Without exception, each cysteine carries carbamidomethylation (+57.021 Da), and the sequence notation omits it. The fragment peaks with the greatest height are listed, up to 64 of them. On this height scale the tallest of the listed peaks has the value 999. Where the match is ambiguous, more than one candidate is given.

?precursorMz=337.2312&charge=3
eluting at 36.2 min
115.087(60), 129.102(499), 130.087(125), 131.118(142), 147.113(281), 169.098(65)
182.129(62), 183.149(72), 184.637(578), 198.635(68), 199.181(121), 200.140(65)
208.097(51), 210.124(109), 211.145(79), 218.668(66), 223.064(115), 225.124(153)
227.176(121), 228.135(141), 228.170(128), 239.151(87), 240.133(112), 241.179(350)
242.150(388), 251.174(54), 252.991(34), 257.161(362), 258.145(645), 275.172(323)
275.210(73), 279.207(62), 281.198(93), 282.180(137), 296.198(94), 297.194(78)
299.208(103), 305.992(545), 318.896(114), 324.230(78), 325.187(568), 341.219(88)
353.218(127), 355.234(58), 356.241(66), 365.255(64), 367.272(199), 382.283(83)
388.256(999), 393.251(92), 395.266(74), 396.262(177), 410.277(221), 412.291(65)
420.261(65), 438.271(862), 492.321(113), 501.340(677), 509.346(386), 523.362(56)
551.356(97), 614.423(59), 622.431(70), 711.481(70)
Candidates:
- VKAPLLLQK (almost certain, 99%)
Mods: none; Error: +2.2 ppm; Backbone bonds with an ion: 7 of 8; Protein's organism: Homo sapiens
Labelled peaks:
y(1)+ 147.113
y(2)+ 275.172
y(3)+ 388.256
y(4)+ 501.340
y(4)++ 251.174
y(5)+ 614.423
y(6)+ 711.481
y(6)++ 356.241
b(2)+ 228.170
b(3)+ 299.208
b(4)+ 396.262
b(4)++ 198.635
b(5)+ 509.346
b(6)+ 622.431
y(1)-H2O+ 129.102
y(1)-NH3+ 130.087
y(2)-H2O+ 257.161
y(2)-NH3+ 258.145
b(2)-NH3+ 211.145
b(3)-H2O+ 281.198
b(3)-NH3+ 282.180
b(5)-NH3+ 492.321
KAP internal 297.194
PLL internal 324.230
LLQ internal 355.234
APLL internal 395.266
KAPL internal 410.277

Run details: This sample is of Homo sapiens origin. Digestion enzyme: trypsin. Ions fragmented via HCD.